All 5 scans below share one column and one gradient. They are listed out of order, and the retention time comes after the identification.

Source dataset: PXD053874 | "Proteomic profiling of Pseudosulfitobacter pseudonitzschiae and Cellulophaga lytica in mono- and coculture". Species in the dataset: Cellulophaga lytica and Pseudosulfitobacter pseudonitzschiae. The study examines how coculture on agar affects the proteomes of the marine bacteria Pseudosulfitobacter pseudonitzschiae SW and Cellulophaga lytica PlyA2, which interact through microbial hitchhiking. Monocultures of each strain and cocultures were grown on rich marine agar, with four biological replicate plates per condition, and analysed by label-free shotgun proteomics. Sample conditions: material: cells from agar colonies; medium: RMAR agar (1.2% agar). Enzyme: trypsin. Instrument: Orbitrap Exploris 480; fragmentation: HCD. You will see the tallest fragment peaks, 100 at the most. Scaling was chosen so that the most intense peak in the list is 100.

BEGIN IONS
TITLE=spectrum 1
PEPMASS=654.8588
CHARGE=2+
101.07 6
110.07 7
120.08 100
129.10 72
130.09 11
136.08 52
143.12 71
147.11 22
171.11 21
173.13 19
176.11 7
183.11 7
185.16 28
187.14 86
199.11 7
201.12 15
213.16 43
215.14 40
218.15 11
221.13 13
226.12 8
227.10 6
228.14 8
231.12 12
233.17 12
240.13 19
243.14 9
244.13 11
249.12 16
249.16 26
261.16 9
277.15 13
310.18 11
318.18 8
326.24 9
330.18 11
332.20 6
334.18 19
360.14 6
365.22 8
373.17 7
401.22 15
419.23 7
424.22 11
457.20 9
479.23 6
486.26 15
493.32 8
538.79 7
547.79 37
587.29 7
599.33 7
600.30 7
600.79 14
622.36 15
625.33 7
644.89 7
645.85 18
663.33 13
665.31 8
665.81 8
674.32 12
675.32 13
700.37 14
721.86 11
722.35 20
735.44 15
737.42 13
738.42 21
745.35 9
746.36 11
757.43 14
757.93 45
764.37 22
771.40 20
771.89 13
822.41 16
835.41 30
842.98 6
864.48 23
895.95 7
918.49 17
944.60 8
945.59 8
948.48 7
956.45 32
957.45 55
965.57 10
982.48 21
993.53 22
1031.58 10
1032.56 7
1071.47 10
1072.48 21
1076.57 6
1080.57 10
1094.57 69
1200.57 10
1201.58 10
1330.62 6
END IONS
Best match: TLTEEIEKFAK
Assignment confidence: 0.99
Assignments: {"120.08": "imm(F)", "187.14": "a_2", "129.10": "y_1-H2O", "1094.57": "y_9", "215.14": "b_2", "547.79": "y_9^2+", "864.48": "y_7", "993.53": "y_8", "147.11": "y_1", "645.85": "prec-H2O^2+", "201.12": "y_2-NH3", "735.44": "y_6", "622.36": "y_5", "218.15": "y_2", "130.09": "y_1-NH3", "493.32": "y_4", "365.22": "y_3", "538.79": "y_9-H2O^2+", "360.14": "TEE internal", "1076.57": "y_9-H2O"}
RT: 31.6 min

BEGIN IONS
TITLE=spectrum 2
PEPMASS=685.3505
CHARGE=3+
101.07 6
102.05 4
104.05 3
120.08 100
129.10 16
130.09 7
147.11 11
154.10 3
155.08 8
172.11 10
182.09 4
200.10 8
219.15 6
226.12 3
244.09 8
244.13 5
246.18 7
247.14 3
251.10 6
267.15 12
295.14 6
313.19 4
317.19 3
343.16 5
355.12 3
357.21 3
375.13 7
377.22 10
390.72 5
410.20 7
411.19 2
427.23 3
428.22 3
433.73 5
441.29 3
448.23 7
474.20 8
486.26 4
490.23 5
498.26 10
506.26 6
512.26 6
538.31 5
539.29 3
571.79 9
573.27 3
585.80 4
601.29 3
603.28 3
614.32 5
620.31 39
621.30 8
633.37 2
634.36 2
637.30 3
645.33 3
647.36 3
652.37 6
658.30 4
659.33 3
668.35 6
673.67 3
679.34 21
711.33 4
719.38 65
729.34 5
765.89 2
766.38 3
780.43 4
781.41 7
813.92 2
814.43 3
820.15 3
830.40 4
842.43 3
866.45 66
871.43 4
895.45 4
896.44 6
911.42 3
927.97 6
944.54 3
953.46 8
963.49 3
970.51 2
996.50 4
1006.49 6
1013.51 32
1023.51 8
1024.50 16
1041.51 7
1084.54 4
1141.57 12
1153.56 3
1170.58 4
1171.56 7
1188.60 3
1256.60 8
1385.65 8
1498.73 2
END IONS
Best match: QAIDKIEDGAFFVNEMVK
Assignment confidence: 0.99
Assignments: {"120.08": "imm(F)", "866.45": "y_7", "719.38": "y_6", "620.31": "y_5", "1013.51": "y_8", "679.34": "prec-H2O^3+", "1024.50": "b_10-NH3", "129.10": "y_1-H2O", "267.15": "FF-CO internal", "1141.57": "y_10", "147.11": "y_1", "377.22": "y_3", "498.26": "y_8-H2O^2+", "172.11": "a_2", "200.10": "b_2", "953.46": "b_9-NH3", "474.20": "VNEM internal", "1385.65": "y_12", "1023.51": "b_10-H2O", "244.09": "NE internal", "1256.60": "y_11", "246.18": "y_2", "1171.56": "b_11-NH3", "375.13": "NEM internal", "448.23": "b_8-H2O^2+", "410.20": "b_4-H2O", "130.09": "y_1-NH3", "1041.51": "b_10", "781.41": "b_7-NH3", "506.26": "y_4", "219.15": "FV-CO internal", "652.37": "b_6-NH3", "896.44": "b_8-NH3", "927.97": "y_16^2+", "512.26": "b_10-H2O^2+", "295.14": "FF internal", "101.07": "a_1", "244.13": "DK internal", "538.31": "b_5-H2O", "433.73": "y_7^2+", "490.23": "FVNE internal", "343.16": "VNE internal", "390.72": "b_7-H2O^2+", "585.80": "b_11-H2O^2+", "1084.54": "y_9", "102.05": "imm(E)", "780.43": "b_7-H2O", "830.40": "b_15-H2O^2+", "313.19": "b_3", "895.45": "b_8-H2O", "1170.58": "b_11-H2O", "182.09": "b_2-H2O", "871.43": "y_15^2+", "486.26": "DKIE internal", "659.33": "b_12-H2O^2+", "1188.60": "b_11", "104.05": "imm(M)", "603.28": "y_5-NH3", "357.21": "IDK internal", "963.49": "y_17^2+", "766.38": "b_14-NH3^2+", "814.43": "y_14^2+ isotope", "247.14": "FV internal", "428.22": "b_4", "539.29": "b_5-NH3", "1498.73": "y_13", "411.19": "b_4-NH3", "765.89": "b_14-H2O^2+", "813.92": "y_14^2+"}
RT: 37.8 min

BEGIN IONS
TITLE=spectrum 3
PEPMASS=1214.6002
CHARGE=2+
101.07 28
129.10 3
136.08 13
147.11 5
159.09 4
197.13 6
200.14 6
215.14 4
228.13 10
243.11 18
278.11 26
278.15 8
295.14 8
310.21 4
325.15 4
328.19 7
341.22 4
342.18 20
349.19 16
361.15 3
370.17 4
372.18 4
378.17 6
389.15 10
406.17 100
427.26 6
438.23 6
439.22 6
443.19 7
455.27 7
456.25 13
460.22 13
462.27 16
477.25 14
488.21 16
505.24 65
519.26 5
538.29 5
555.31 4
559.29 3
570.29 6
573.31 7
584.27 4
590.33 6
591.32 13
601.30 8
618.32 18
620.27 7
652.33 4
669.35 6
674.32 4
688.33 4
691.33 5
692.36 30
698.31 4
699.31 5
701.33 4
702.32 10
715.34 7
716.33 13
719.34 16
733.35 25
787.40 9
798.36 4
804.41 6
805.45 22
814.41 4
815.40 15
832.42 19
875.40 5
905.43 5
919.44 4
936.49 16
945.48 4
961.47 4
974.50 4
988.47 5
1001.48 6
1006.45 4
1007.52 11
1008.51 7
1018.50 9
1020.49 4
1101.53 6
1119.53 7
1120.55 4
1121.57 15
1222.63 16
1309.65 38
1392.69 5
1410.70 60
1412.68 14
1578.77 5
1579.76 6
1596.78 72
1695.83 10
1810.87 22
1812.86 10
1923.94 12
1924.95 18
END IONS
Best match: YNQVIDVWTSTNAMLTELAMK
Assignment confidence: 0.99
Assignments: {"406.17": "b_3", "1596.78": "y_14", "505.24": "b_4", "1410.70": "y_13", "1309.65": "y_12", "692.36": "y_6", "101.07": "imm(Q)", "278.11": "b_2", "733.35": "b_6", "805.45": "y_7", "1810.87": "y_16", "342.18": "NQV internal", "832.42": "b_7", "1924.95": "y_17 isotope", "243.11": "NQ internal", "618.32": "b_5", "349.19": "y_3", "462.27": "y_4", "488.21": "b_4-NH3", "1222.63": "y_11", "936.49": "y_8", "1121.57": "y_10", "815.40": "b_7-NH3", "477.25": "a_4", "716.33": "b_6-NH3", "136.08": "imm(Y)", "456.25": "QVID internal", "591.32": "y_5", "1923.94": "y_17", "1007.52": "y_9", "1695.83": "y_15", "389.15": "b_3-NH3", "228.13": "QV internal", "1018.50": "b_8", "278.15": "y_2", "601.30": "b_5-NH3", "573.31": "y_5-H2O", "715.34": "b_6-H2O", "328.19": "VID internal", "590.33": "a_5", "200.14": "QV-CO internal", "378.17": "a_3", "427.26": "VIDV internal", "1101.53": "b_9-H2O", "1001.48": "b_8-NH3", "197.13": "LT-H2O internal", "1579.76": "y_14-NH3", "1578.77": "y_14-H2O", "1392.69": "y_13-H2O", "147.11": "y_1", "814.41": "b_7-H2O", "341.22": "QVI internal", "159.09": "imm(W)", "215.14": "LT internal", "129.10": "y_1-H2O"}
RT: 56.3 min

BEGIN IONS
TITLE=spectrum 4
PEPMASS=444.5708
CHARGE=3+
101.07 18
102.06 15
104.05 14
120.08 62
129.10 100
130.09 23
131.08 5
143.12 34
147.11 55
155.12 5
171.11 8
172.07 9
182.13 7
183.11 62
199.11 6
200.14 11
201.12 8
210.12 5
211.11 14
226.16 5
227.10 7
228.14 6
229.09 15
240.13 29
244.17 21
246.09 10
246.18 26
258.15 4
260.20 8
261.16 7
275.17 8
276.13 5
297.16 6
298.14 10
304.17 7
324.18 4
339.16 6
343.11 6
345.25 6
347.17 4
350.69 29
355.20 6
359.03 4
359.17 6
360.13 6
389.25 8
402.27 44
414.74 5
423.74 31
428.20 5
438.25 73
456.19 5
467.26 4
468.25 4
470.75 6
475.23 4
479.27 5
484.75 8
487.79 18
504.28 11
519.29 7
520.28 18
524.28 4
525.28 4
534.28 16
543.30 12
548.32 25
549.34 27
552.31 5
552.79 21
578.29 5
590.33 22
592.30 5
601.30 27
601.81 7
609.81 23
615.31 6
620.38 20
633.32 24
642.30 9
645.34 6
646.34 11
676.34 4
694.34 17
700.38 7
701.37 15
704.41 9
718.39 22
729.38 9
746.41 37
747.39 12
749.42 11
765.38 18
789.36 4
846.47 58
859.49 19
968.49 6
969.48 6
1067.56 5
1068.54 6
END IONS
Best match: INGGMLLEDKNK
Assignment confidence: 0.99
Assignments: {"129.10": "y_1-H2O", "147.11": "y_1", "746.41": "y_6", "601.30": "y_11-NH3^2+", "633.32": "y_5", "130.09": "y_1-NH3", "609.81": "y_11^2+", "552.79": "y_10^2+", "859.49": "y_7", "229.09": "NGG internal", "102.06": "imm(E)", "211.11": "b_2-NH3", "104.05": "imm(M)", "504.28": "y_4", "200.14": "a_2", "246.09": "GGM internal", "729.38": "y_6-NH3", "389.25": "y_3", "261.16": "y_2", "228.14": "b_2", "360.13": "NGGM internal", "359.17": "GGML internal", "615.31": "y_5-H2O", "210.12": "b_2-H2O", "456.19": "b_5-NH3", "131.08": "y_2^2+", "524.28": "y_9^2+"}
RT: 19.5 min

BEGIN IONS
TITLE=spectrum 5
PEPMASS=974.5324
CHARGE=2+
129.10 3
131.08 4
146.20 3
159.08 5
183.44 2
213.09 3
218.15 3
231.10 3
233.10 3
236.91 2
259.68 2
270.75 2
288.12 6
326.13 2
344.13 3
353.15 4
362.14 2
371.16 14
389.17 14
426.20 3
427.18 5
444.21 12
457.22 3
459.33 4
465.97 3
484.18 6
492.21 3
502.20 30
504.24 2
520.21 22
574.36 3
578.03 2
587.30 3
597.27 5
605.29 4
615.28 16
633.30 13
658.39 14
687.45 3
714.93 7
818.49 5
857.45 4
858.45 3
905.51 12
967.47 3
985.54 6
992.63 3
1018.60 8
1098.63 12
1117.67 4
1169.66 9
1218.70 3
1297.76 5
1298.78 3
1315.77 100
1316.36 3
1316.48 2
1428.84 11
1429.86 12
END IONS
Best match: SAETMLPTVISMLDKLAK
Assignment confidence: 0.99
Assignments: {"1315.77": "y_12", "502.20": "b_5-H2O", "520.21": "b_5", "615.28": "b_6-H2O", "658.39": "y_12^2+", "371.16": "b_4-H2O", "389.17": "b_4", "633.30": "b_6", "905.51": "y_8", "1428.84": "y_13", "1018.60": "y_9", "714.93": "y_13^2+", "288.12": "b_3", "1297.76": "y_12-H2O", "159.08": "b_2", "818.49": "y_7", "857.45": "b_16-NH3^2+", "605.29": "a_6", "459.33": "y_4", "131.08": "a_2", "1117.67": "y_10", "233.10": "TM internal", "1218.70": "y_11", "574.36": "y_5", "687.45": "y_6", "213.09": "ET-H2O internal", "492.21": "a_5", "129.10": "y_1-H2O", "231.10": "ET internal", "218.15": "y_2", "362.14": "ETM internal"}
RT: 55.2 min